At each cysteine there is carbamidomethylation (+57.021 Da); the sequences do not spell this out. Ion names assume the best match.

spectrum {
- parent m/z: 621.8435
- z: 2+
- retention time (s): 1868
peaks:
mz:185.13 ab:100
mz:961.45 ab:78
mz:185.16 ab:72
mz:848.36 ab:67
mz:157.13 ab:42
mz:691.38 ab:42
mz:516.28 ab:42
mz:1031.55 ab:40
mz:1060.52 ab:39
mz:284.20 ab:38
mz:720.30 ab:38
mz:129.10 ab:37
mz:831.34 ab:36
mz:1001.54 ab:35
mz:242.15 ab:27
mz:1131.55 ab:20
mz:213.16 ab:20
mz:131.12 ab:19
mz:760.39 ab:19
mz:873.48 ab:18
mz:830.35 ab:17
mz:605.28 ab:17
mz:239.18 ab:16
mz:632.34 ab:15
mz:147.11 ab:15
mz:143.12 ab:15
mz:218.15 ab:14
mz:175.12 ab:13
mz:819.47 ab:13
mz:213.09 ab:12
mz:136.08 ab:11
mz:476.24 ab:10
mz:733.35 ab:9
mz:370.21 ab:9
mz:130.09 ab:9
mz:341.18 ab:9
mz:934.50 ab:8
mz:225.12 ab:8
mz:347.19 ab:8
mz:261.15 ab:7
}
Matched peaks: {"y1 +R": 175.12, "y5": 632.34, "y6 +Q": 760.39, "y7 +L": 873.48, "y8 +Q": 1001.54, "b2 +LQ": 242.15, "b3 +Q": 370.21, "b2-17": 225.12}
Proposed peptide: LQQLQSQLER, probability 0.90
Formula: C52H91N17O18; Calculated monoisotopic mass: 1241.6728 Da; Mass error: -0.3 ppm; Neutral mass: 1241.672 Da; Order not shown by the fragments: L1-Q2, S6-E9
Probably co-isolated: LAVIQDEEEAK (2+, m/z 622.82): y1 147.11, b2 185.13, y2 218.15, b3 284.20, y3 347.19, y4 476.24, y5 605.28, y6 720.30, y7 848.36, y8 961.45, y9 1060.52, y10 1131.55

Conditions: Sample details: organism: Metallosphaera javensis; material: whole cells; treatment: none (host monoculture). The protease used was trypsin. Note that the data were acquired on Orbitrap Exploris 480 with HCD fragmentation.